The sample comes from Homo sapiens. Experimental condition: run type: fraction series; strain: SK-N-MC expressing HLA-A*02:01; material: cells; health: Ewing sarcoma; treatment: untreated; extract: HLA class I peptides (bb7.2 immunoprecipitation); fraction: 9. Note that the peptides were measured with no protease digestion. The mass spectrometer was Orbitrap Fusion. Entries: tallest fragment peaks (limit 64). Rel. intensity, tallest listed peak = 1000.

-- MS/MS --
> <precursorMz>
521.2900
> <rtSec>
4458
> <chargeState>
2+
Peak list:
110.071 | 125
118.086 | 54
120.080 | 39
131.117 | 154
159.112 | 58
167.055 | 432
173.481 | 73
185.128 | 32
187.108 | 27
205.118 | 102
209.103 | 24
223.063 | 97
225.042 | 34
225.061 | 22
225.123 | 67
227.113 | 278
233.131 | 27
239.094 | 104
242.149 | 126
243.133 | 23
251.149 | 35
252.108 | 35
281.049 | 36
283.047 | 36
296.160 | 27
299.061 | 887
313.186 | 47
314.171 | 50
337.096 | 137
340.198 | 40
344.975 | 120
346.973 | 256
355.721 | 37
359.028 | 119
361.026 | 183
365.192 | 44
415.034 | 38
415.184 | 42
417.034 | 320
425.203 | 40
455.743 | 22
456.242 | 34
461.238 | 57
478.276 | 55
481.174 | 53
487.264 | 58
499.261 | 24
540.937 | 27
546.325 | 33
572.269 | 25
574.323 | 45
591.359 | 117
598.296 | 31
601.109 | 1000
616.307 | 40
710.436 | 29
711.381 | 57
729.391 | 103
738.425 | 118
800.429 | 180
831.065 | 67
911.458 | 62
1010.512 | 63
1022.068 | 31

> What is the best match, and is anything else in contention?
LQALEFLHA
How sure: firm, 99%

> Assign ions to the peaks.
227.113: y_2
800.429: y_7
242.149: b_2
110.071: immonium H
729.391: y_6
225.123: b_2-NH3
911.458: y_8-NH3
487.264: y_4
711.381: y_6-H2O
313.186: b_3
616.307: y_5
340.198: y_3
120.080: immonium F
598.296: y_5-H2O
296.160: b_3-NH3
209.103: y_2-H2O
455.743: y_8-H2O++

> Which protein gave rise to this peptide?
Serine/threonine-protein kinase PAK 2 (PAK2, Q13177), residues 353 to 361.

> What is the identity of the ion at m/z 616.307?
That peak, m/z 616.307, is y_5: the last 5 residues (EFLHA), charge 1+.